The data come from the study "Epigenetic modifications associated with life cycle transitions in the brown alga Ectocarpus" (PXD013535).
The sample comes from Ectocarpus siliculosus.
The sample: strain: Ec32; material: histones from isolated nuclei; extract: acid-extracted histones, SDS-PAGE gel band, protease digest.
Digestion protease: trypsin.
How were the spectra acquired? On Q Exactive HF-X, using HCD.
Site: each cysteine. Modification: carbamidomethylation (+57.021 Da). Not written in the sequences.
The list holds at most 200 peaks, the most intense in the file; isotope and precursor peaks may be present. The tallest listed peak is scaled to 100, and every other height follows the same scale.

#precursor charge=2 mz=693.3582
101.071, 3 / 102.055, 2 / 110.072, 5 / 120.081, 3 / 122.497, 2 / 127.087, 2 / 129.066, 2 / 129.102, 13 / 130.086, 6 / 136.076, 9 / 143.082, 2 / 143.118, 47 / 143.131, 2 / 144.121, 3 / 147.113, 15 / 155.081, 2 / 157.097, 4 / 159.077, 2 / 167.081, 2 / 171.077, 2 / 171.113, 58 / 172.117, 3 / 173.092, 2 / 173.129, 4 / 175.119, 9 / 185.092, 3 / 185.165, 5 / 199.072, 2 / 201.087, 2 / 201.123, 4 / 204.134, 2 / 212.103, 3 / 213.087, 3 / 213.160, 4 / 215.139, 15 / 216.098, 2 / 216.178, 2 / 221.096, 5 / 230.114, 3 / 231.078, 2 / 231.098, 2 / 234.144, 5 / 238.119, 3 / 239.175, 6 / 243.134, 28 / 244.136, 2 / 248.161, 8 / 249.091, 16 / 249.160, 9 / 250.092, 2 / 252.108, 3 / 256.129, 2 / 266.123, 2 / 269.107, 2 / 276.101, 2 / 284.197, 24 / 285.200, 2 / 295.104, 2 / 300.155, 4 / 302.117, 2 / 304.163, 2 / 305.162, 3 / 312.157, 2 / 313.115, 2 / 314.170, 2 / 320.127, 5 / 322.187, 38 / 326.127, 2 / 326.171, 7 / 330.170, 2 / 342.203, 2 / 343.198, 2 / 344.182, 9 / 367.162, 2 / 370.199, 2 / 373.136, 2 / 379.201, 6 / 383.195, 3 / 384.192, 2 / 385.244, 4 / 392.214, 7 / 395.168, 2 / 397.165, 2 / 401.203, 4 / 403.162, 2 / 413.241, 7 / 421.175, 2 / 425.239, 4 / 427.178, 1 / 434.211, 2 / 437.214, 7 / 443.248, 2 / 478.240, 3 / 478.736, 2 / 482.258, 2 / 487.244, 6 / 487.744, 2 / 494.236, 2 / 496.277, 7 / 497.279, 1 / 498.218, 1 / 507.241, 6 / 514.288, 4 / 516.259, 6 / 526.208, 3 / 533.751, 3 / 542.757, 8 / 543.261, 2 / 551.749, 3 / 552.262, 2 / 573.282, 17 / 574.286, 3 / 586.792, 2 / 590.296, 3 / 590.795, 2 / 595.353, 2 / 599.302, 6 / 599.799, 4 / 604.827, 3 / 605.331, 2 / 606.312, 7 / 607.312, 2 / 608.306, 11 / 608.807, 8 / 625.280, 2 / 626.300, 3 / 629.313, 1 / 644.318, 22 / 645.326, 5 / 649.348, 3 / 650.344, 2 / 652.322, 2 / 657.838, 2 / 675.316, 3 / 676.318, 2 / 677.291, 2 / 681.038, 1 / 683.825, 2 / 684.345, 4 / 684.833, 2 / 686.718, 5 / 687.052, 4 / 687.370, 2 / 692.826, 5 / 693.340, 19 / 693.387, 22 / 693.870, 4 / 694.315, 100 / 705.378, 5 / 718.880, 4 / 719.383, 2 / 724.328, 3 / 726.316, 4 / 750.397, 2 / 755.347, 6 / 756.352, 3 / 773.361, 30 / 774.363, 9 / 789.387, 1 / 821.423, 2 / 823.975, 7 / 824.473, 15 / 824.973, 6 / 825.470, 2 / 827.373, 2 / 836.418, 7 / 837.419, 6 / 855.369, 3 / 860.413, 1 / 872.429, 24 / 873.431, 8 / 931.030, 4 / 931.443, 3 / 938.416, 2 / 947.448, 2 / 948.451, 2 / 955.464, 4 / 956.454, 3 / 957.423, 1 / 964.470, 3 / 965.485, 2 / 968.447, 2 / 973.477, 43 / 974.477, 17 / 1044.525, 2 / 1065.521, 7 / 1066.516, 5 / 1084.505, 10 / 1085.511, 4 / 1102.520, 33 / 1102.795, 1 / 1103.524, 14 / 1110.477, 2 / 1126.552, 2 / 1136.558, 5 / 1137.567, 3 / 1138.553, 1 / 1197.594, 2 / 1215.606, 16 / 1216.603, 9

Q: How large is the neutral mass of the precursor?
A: Neutral mass: 1384.702 Da; formula: (m/z − 1.00728) × 2.

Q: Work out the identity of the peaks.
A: 101.071: internal-AG-CO | 102.055: E immonium | 110.072: H immonium | 129.066: internal-AG | 129.102: y1-H2O | 130.086: y1-NH3 | 143.118: a2 | 144.121: a2 isotope | 147.113: y1 | 171.113: b2 | 172.117: b2 isotope | 173.092: internal-EA-CO | 173.129: internal-TV-CO | 185.165: internal-VI-CO | 201.087: internal-EA | 201.123: internal-TV | 213.087: internal-ET-H2O | 213.160: internal-VI | 215.139: internal-IE-CO | 231.098: internal-ET | 243.134: internal-IE | 244.136: internal-IE isotope | 248.161: y2 | 266.123: internal-AGH | 269.107: internal-HM | 284.197: b3 | 285.200: b3 isotope | 300.155: internal-VEA | 326.127: internal-GHM | 326.171: internal-IET-H2O | 342.203: internal-VIE | 344.182: internal-IET | 379.201: y3 | 385.244: a4 | 395.168: internal-EAGH | 397.165: internal-AGHM | 401.203: internal-TVEA | 413.241: b4 | 427.178: internal-GHMT | 443.248: internal-VIET | 478.240: y9-H2O++ | 487.244: y9++ | 487.744: y9++ isotope | 496.277: b5-H2O | 497.279: b5-H2O isotope | 514.288: b5 | 516.259: y4 | 542.757: y10-H2O++ | 543.261: y10-H2O++ isotope | 573.282: y5 | 574.286: y5 isotope | 599.302: y11-H2O++ | 599.799: y11-H2O++ isotope | 608.306: y11++ | 608.807: y11++ isotope | 644.318: y6 | 645.326: y6 isotope | 657.838: y12++ | 755.347: y7-H2O | 756.352: y7-H2O isotope | 773.361: y7 | 774.363: y7 isotope | 872.429: y8 | 873.431: y8 isotope | 955.464: y9-H2O | 956.454: y9-NH3 | 973.477: y9 | 974.477: y9 isotope | 1084.505: y10-H2O | 1085.511: y10-H2O isotope | 1102.520: y10 | 1103.524: y10 isotope | 1138.553: b11 | 1197.594: y11-H2O | 1215.606: y11 | 1216.603: y11 isotope

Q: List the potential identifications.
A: AVIETVEAGHMTK (confidence 0.99)

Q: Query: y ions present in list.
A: y1, y2, y3, y4, y5, y6, y7, y8, y9, y10, y11 and y12.

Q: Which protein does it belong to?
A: Isocitrate dehydrogenase [NADP] (Esi_0048_0101, D7G2Q2), residues 403 to 415.

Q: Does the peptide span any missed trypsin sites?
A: Missed cleavages: none.

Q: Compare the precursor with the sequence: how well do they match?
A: -0.1 ppm, based on a calculated m/z of 693.3583.